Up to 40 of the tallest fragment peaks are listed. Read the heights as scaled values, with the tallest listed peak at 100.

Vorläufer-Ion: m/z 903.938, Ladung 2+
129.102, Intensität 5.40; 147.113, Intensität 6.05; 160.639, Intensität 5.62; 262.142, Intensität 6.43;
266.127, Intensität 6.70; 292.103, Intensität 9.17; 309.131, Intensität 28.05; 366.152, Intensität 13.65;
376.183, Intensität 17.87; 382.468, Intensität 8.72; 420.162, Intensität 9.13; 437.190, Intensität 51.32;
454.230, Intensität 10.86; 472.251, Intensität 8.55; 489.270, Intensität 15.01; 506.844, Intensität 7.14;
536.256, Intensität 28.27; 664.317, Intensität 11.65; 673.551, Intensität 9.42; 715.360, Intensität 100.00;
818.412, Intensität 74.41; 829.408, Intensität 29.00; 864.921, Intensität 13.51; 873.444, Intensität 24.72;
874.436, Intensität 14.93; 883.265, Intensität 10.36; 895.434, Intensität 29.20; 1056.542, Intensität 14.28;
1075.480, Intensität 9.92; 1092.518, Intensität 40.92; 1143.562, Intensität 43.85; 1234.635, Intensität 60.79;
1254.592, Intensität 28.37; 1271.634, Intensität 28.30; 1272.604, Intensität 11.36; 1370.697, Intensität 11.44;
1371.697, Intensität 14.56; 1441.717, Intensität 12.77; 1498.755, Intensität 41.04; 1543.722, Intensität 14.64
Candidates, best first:
1) (+43.01)-QHGAVQSGGLNPELNDK (99%)
Calculated monoisotopic mass: 1805.8656 Da
Intensity explained: 79%
Protein match: Zinc finger transcription factor Trps1 (TRPS1, Q9UHF7)
Location: 458-474
Protein's organism: Homo sapiens
Measured neutral mass: 1805.861 Da
Annotated peaks: 715.360 [y6] | 818.412 [y16(2+)] | 437.190 [b4] | 1143.562 [y11] | 1498.755 [y15] | 1092.518 [b11] | 895.434 [parent-NH3(2+)] | 829.408 [y7] | 1254.592 [y12-NH3] | 1271.634 [y12] | 536.256 [b5] | 309.131 [b2] | 376.183 [y3] | 489.270 [y4] | 1371.697 [y13 iso1] | 1056.542 [y10] | 366.152 [b3] | 1441.717 [y14] | 664.317 [b6] | 1370.697 [y13] | 454.230 [int. LNPE] | 1075.480 [b11-NH3] | 292.103 [b2-NH3] | 420.162 [b4-NH3] | 266.127 [int. HGA] | 262.142 [y2] | 147.113 [y1] | 129.102 [y1-H2O]

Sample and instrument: The sample was prepared from Homo sapiens. The sample: strain: U2OS; treatment: hydroxyurea; time: 24 h; extract: His10-SUMO-2 conjugate purification (denaturing). Enzyme used for proteolysis: trypsin. Note that fragmentation was by HCD.